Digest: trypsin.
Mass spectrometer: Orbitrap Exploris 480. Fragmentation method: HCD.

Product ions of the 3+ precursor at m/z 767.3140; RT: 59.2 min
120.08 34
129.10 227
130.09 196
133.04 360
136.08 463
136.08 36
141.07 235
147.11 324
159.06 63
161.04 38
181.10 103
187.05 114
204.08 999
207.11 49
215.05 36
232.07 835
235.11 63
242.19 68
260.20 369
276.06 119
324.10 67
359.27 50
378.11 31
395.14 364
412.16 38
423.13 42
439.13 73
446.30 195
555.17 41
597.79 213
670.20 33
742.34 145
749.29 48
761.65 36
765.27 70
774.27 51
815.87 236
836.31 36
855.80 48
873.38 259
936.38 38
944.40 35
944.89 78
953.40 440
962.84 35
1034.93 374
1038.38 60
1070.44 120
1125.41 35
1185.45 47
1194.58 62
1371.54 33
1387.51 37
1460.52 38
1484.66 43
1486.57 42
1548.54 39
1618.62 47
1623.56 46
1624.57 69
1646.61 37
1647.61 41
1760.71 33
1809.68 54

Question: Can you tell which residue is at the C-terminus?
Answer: Lysine (K).

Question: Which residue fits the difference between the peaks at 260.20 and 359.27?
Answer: The match is valine (V): gap 99.07, residue mass 99.07.

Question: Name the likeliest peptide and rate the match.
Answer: C(cam)AYC(cam)DFSSDSRETC(cam)DSVLK [0.99]

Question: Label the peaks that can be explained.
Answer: 147.11: y(1) | 260.20: y(2) | 359.27: y(3) | 446.30: y(4) | 1194.58: y(10) | 597.79: y(10)++ | 742.34: y(13)++ | 815.87: y(14)++ | 873.38: y(15)++ | 953.40: y(16)++ | 1034.93: y(17)++ | 1070.44: y(18)++ | 232.07: b(2) | 395.14: b(3) | 555.17: b(4) | 670.20: b(5) | 129.10: y(1)-H2O | 130.09: y(1)-NH3 | 242.19: y(2)-H2O | 944.40: y(16)-H2O++ | 944.89: y(16)-NH3++ | 1460.52: b(12)-H2O | 133.04: a(1) | 204.08: a(2) | 207.11: int(AY-CO) | 235.11: int(AY) | 276.06: int(C(cam)D) | 324.10: int(YC(cam)) | 423.13: int(C(cam)DF) | 439.13: int(YC(cam)D) | 120.08: immonium F | 136.08: immonium Y

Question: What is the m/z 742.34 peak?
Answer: The ion y(13)++ gives the peak at m/z 742.34; it corresponds to the last 13 residues (SSDSRETCDSVLK), charge 2+.

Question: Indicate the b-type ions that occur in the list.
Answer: b2, b3, b4 and b5.

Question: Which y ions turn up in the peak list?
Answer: y1, y2, y3, y4, y10, y13, y14, y15, y16, y17 and y18.